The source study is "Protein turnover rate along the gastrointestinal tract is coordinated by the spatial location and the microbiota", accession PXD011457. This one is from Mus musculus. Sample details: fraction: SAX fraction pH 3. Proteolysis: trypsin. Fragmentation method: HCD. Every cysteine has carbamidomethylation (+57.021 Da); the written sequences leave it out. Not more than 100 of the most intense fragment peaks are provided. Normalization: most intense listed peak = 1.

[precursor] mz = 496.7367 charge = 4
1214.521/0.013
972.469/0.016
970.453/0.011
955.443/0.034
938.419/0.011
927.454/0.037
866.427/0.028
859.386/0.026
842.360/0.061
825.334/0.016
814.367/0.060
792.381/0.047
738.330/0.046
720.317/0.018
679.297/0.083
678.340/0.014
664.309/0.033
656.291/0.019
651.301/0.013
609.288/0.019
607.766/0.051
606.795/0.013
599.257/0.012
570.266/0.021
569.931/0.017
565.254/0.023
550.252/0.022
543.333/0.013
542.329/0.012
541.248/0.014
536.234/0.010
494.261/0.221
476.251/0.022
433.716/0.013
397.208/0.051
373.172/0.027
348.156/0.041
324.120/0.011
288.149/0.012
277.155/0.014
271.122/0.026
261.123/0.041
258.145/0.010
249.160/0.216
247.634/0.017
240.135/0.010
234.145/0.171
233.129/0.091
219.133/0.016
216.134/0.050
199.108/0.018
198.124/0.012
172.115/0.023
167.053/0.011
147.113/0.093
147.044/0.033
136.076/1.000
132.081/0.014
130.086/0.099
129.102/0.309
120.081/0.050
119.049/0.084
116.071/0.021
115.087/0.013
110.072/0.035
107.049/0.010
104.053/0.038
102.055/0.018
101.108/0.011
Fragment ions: 136.076 immonium Y; 129.102 y1-18; 494.261 y4; 249.160 a2; 234.145 y2; 130.086 y1-17; 147.113 y1; 233.129 int. PY-28; 397.208 y3; 216.134 y2-18; 738.330 y6; 261.123 int. PY; 348.156 int. PYS; 104.053 immonium M; 927.454 a7; 955.443 b7; 866.427 y7; 373.172 int. KED; 565.254 int. MRYN; 476.251 y4-18; 570.266 y13^3 iso1; 609.288 y5; 720.317 y6-18; 199.108 y3^2; 102.055 immonium E; 247.634 y4^2; 569.931 y13^3; 277.155 b2; 433.716 y7^2; 288.149 int. MR; 101.108 immonium K; 938.419 b7-17; 536.234 int. YKED; 258.145 int. KE; 240.135 int. KE-18
Plausible peptides:
1. YIMRYNNYKEDPYSK, 99%
Molecular formula: C90H130N22O27S; Precursor error: -1.0 ppm; Share of listed intensity explained: 76%; Protein: Phospholipase B-like 1 (Plbd1, Q8VCI0); Organism: Mus musculus; Observed mass: 1982.918 Da; Stretches of unproven order: Y1-I2, M3-N7